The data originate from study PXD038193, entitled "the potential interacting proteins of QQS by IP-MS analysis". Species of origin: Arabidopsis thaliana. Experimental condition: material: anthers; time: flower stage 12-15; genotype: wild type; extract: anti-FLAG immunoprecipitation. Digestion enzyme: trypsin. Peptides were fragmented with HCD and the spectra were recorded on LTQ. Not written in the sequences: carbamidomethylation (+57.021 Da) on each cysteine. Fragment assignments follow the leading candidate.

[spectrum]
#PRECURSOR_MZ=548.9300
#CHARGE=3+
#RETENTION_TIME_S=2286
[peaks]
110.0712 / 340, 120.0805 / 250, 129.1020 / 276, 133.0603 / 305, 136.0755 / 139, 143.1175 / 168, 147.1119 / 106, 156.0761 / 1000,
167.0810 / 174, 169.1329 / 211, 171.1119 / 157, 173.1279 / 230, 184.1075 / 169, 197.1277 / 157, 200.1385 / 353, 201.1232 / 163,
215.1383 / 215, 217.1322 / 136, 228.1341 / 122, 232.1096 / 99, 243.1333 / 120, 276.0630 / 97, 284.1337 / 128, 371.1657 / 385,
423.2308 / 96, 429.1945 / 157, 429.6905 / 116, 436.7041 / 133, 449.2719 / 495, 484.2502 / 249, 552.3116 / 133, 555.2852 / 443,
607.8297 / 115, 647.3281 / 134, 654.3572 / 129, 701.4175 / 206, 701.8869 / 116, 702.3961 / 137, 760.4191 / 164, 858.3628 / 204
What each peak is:
mz,ion
147.1119,y(1) +K
555.2852,y(5)
276.0630,b(2) +DC
129.1020,y(1)-H2O
200.1385,y(2)-H2O
201.1232,y(2)-NH3
110.0712,imm. H
120.0805,imm. F
Matches:
1. DCPFGDTALLEHAAK [60%]
2. other [40%]
Observed mass: 1643.768 Da